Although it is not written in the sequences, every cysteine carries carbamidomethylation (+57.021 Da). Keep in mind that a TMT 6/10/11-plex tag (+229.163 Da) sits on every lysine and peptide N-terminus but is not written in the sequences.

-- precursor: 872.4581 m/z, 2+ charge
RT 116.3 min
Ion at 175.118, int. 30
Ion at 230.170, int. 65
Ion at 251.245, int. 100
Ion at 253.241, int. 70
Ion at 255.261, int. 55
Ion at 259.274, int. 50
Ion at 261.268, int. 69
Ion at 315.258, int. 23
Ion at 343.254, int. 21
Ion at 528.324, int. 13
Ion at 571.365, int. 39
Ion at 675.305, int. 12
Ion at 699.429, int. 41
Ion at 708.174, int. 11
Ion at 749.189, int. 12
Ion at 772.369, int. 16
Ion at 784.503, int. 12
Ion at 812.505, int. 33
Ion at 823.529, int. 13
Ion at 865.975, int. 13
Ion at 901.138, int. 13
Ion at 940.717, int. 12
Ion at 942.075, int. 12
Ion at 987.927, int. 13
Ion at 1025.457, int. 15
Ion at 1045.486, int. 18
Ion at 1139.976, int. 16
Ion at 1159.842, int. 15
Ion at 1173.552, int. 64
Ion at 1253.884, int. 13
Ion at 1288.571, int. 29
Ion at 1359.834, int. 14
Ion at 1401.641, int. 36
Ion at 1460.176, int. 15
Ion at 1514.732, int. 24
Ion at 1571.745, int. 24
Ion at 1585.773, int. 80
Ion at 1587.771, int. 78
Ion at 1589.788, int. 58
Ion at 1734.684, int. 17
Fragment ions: cleaved tag = 230.170, y9 = 1173.552, b4 = 699.429, b3 = 571.365, y11 = 1401.641, b5 = 812.505, y1 = 175.118, y10 = 1288.571, a1 = 315.258, b1 = 343.254, y8 = 1045.486, y5 = 675.305
Match: LLDQIQENEQER (99%)
Molecular formula: C70[13C]4H123N20[15N]O27
Calculated monoisotopic mass: 1742.9002 Da
Precursor error: +0.8 ppm
Matched intensity: 32%
Backbone bonds with an ion: 7 of 11
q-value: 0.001
Protein's organism: Mytilus galloprovincialis

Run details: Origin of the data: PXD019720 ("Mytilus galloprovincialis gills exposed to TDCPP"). Sample from Mytilus galloprovincialis. The protease used was trypsin. MS instrument: LTQ Orbitrap Elite.